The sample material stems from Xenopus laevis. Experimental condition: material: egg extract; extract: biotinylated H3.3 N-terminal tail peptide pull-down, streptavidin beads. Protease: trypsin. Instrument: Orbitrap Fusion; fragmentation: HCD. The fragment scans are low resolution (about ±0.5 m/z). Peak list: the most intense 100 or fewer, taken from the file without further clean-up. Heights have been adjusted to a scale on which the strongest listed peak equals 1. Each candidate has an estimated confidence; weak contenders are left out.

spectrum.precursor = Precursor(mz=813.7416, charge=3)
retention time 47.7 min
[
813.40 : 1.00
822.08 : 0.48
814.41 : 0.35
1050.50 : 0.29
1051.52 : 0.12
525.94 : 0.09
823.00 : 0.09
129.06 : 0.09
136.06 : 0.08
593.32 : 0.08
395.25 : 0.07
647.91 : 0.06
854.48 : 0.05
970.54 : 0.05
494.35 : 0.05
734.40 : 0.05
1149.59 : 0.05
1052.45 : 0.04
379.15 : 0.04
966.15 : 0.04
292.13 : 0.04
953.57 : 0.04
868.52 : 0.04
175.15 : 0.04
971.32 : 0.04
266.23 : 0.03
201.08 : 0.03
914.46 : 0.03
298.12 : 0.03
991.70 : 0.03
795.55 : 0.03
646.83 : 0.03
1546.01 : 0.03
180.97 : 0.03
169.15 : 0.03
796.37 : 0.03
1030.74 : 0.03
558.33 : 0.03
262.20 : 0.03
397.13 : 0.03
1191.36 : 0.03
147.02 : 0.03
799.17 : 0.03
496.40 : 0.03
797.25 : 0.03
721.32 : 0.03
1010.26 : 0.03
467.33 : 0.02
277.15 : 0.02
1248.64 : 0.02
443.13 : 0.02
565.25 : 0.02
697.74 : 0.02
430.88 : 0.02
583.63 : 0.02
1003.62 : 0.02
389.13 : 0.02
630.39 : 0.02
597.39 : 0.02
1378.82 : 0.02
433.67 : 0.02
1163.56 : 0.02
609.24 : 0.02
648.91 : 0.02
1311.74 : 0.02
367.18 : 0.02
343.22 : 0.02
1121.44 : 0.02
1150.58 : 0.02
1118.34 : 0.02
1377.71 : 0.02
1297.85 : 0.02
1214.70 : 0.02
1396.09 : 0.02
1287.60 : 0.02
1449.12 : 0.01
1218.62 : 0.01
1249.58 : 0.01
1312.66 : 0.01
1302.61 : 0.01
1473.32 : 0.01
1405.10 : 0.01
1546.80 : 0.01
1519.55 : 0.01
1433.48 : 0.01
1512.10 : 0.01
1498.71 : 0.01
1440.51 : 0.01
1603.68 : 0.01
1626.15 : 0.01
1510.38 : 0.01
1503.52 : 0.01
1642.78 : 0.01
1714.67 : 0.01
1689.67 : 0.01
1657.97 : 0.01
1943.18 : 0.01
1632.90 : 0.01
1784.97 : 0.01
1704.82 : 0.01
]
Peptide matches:
1) ISYQSSMPPAEVVPVTNGHNGVR (secure)
Elemental formula: C105H167N31O34S | Calculated mass: 2438.2012 Da | Precursor error: +0.7 ppm | Backbone bonds with an ion: 9 of 22 | Protein: UBA domain-containing protein (XELAEV_18000138mg, A0A974BQT3) | Location: 672-694 | Observed mass: 2438.203 Da | Residues the ladder does not order: I1-S2, Y3-M7, P8-A10, T16-V22
Ions assigned:
y2-H2O^2 or y2-NH3^2 129.06
Y immonium 136.06
y1 175.15
b2 201.08
y10^2 525.94
y16^2 822.08
y8 854.48
y9 953.57
y10 1050.50
y10 13C 1051.52
y11 1149.59
y11 13C 1150.58
y12 1248.64
y12 13C 1249.58
y13 1377.71